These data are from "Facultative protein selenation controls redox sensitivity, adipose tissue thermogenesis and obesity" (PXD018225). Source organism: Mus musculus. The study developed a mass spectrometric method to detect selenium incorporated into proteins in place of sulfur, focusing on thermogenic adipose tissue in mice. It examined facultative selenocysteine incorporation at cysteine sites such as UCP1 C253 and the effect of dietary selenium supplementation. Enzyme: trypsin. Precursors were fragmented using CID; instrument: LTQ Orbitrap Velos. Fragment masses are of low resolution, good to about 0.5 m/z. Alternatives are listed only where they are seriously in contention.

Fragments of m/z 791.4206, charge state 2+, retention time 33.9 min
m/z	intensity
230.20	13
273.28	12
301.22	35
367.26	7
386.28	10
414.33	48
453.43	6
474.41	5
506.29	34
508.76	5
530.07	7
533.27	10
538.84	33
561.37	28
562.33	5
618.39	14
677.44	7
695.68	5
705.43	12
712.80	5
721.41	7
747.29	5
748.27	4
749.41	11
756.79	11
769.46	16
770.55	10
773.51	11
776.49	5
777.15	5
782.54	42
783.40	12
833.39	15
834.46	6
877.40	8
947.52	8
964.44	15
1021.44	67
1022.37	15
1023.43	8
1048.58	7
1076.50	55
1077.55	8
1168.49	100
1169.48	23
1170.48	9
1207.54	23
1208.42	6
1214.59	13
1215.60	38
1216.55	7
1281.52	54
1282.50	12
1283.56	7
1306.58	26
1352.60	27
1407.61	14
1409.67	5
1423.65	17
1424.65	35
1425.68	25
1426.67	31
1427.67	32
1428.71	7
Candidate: [TMT6plex]-AIFGSQNEMVTR
ID confidence: 99%
Formula: C65[13C]4H113N18[15N]O21S
Theoretical neutral mass: 1580.8184 Da
Precursor mass error: +5.2 ppm
Intensity explained: 63%
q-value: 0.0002
Precursor neutral mass: 1580.827 Da
What each peak is: 1168.49: y10; 1021.44: y9; 1076.50: b8; 1281.52: y11; 414.33: b2; 782.54: parent-H2O²⁺; 301.22: b1; 506.29: y4; 561.37: b3; 1306.58: b10; 1207.54: b9; 1169.48: y10 13C; 833.39: b6; 964.44: y8; 1022.37: y9 13C; 618.39: b4; 1407.61: b11; 1282.50: y11 13C; 705.43: b5; 273.28: a1; 749.41: y6; 386.28: a2; 533.27: a3; 1077.55: b8 13C; 947.52: b7; 877.40: y7; 677.44: a5; 1048.58: a8; 1208.42: b9 13C; 834.46: b6 13C; 562.33: b3 13C